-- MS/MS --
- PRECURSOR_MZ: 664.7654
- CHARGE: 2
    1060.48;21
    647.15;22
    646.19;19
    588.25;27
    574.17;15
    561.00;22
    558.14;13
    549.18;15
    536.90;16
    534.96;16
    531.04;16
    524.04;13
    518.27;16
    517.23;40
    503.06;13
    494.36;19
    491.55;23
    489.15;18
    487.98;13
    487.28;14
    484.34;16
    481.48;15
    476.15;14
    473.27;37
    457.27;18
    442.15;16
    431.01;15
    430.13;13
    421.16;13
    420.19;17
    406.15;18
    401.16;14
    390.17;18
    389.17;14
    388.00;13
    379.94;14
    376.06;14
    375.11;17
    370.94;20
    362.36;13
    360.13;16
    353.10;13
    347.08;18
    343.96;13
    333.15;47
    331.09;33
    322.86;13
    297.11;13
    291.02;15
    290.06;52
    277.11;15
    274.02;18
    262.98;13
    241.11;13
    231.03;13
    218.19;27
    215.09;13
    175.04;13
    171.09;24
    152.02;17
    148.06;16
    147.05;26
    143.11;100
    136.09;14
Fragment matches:
147.05	y1 +K
218.19	y2 +A
333.15	y3 +D
390.17	y4 +G
171.09	b2 +GL
401.16	b4 +DD
588.25	y6-H3PO4
1060.48	y10-H3PO4
143.11	a2
473.27	y5-H3PO4 or y9-H3PO4²⁺
Plausible peptides: {"GLDDELDT(+79.97)GDAK": "almost certain, 99%"}
Mods: phosphorylation on T8 | Chemical formula: C50H82N13O27P | Taxon: Mus musculus | Neutral mass: 1327.516 Da | Order not fixed by the main ion series: G1-L2, E5-T8

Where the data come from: The sample analysed here came from Mus musculus. The sample: material: endothelial cells; extract: phosphopeptide enrichment, Fe-NTA. Acquired on Orbitrap Fusion Lumos. Fragment m/z values are accurate only to about 0.5.